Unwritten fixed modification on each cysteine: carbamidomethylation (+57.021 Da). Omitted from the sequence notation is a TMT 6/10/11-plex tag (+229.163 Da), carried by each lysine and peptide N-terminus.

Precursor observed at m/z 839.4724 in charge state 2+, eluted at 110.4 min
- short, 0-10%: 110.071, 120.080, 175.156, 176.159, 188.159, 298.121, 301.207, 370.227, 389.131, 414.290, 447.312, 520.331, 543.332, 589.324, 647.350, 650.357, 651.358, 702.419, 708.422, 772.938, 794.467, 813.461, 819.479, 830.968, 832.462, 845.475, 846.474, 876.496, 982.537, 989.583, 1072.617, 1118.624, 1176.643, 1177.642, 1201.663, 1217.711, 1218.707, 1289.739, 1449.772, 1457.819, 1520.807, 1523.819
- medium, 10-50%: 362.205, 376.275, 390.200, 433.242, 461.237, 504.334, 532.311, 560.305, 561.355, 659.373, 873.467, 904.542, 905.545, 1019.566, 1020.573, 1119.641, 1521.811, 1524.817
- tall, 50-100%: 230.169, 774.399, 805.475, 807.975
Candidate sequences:
#1 CAVVDVPFGGAK: 0.99
Calculated monoisotopic mass: 1676.9326 Da
Intensity explained: 65%
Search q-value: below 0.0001
Observed mass: 1676.930 Da
Order taken from the database: none
Ions assigned: 774.399 is b5, 805.475 is y6, 230.169 is whole tag, 560.305 is b3, 461.237 is b2, 873.467 is b6, 905.545 is y7 isotope, 904.542 is y7, 390.200 is b1, 376.275 is y1, 561.355 is y4, 659.373 is b4, 1019.566 is y8, 532.311 is a3, 504.334 is y3, 433.242 is a2, 362.205 is a1, 708.422 is y5, 447.312 is y2, 1218.707 is y10 isotope, 1217.711 is y10, 845.475 is a6, 120.080 is imm. F

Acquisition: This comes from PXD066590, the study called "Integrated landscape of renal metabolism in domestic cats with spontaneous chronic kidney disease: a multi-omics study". The sample under study is from Felis catus. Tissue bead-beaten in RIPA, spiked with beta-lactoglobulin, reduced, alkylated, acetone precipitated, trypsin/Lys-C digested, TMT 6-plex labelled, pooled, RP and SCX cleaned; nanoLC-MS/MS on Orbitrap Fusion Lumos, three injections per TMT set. Enzymatic digestion was performed using trypsin. The data come from Orbitrap Fusion Lumos.